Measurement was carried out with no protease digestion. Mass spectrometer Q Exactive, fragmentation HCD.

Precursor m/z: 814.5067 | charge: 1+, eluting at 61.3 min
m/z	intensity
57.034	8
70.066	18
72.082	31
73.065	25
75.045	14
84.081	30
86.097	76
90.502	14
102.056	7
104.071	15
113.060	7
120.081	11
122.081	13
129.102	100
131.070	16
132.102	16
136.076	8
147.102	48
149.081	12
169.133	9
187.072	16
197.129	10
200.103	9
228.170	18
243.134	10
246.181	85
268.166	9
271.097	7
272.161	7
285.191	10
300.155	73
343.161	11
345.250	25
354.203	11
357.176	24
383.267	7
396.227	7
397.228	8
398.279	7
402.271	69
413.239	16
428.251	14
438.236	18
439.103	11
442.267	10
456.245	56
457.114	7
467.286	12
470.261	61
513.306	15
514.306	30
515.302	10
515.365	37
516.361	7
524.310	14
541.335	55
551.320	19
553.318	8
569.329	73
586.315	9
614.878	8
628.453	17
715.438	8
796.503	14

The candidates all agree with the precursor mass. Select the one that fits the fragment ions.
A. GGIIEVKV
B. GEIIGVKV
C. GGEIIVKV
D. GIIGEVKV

GEIIGVKV, choice B. Matching the b and y ions to the spectrum gives 4 for A, 8 for B, 5 for C and 4 for D.

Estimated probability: 0.99
Fragment assignments:
72.082: Imm-V
84.081: Imm-K-17
86.097: Imm-L/I
102.056: Imm-E
187.072: b2
228.170: y2-18
243.134: internal EI
246.181: y2
272.161: a3
285.191: internal GVK
300.155: b3
345.250: y3
383.267: internal IIGV
398.279: internal IGVK
402.271: y4
413.239: b4
442.267: a5
470.261: b5
541.335: a6
551.320: b6-18
569.329: b6